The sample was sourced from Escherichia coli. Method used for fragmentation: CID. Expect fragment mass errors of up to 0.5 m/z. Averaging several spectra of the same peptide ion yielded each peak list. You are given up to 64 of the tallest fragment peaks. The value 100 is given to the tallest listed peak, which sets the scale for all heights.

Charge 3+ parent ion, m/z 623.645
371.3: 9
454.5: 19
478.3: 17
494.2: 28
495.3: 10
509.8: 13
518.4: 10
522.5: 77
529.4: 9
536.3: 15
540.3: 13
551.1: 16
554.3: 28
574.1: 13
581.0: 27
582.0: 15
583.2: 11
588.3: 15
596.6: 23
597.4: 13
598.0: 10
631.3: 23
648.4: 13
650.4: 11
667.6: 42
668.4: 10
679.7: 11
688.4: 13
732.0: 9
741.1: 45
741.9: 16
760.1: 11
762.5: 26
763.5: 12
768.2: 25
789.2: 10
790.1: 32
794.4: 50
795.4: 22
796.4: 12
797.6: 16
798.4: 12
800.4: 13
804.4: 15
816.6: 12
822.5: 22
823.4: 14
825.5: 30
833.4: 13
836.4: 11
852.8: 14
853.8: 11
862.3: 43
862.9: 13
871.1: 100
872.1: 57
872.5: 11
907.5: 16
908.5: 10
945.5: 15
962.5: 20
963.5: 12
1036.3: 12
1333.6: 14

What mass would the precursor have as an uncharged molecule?
With 1.00728 as the proton mass, (m/z − 1.00728) × 3 = 1867.913 Da.

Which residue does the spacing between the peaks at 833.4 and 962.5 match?
Peak-to-peak difference 129.1; matches glutamate (E), residue mass 129.0.

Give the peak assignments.
y4 at 494.2, y5 +H at 631.3, y6 +Y at 794.4, y7 +L at 907.5, y7++ at 454.5, y9++ +AE at 554.3, y11 +PE at 1333.6, y11++ at 667.6, y12++ +F at 741.1, y13++ +Y at 822.5, y14++ +P at 871.1, b4 at 536.3, b6 +PE at 762.5, b7 +A at 833.4, b8 +E at 962.5, b11++ +LYH at 688.4, b13++ +FA at 797.6, b14++ +E at 862.3, b9-H2O++ at 529.4, y4 iso1 at 495.3, b6 iso1 at 763.5, y6 iso1 at 795.4, y7 iso1 at 908.5, b8 iso1 at 963.5

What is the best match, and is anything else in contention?
  KPYFPEAELYHFAEK (secure)

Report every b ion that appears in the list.
b4, b6, b7, b8, b11, b13 and b14.

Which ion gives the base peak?
m/z 871.1 = y14++; the last 14 residues (PYFPEAELYHFAEK), charge 2+.

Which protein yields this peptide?
DNA adenine methylase (dam, P0AEE8), residues 140 to 154.

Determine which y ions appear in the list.
y4, y5, y6, y7, y9, y11, y12, y13 and y14.